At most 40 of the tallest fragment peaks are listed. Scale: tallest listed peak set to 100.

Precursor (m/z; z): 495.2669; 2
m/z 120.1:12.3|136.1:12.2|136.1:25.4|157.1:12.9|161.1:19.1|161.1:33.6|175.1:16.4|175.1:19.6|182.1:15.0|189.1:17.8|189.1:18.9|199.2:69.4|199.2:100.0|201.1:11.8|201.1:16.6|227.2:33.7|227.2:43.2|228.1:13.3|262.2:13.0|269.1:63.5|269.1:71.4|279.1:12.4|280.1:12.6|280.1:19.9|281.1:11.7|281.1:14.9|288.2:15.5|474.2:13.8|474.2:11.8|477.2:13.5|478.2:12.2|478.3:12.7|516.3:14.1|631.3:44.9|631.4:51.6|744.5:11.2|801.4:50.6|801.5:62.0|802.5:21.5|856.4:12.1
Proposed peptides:
1. TSGIDVELR 99%
Modifications: none; Precursor mass error: +0.3 ppm; Explained intensity: 26%; Bond coverage: 6 of 8; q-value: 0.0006; Order taken from the database: T1-S2, V6-E7
Ions assigned: 157.1 (y(1)-H2O), 161.1 (a(2)), 175.1 (y(1)), 189.1 (b(2)), 288.2 (y(2)), 474.2 (b(5)), 516.3 (y(4)), 631.4 (y(5)), 744.5 (y(6)), 801.5 (y(7)), 802.5 (y(7) M+1)

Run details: enzyme=trypsin. Analysis was carried out on Orbitrap Fusion Lumos. Fragments were measured at unit resolution, so match them within 0.5 m/z.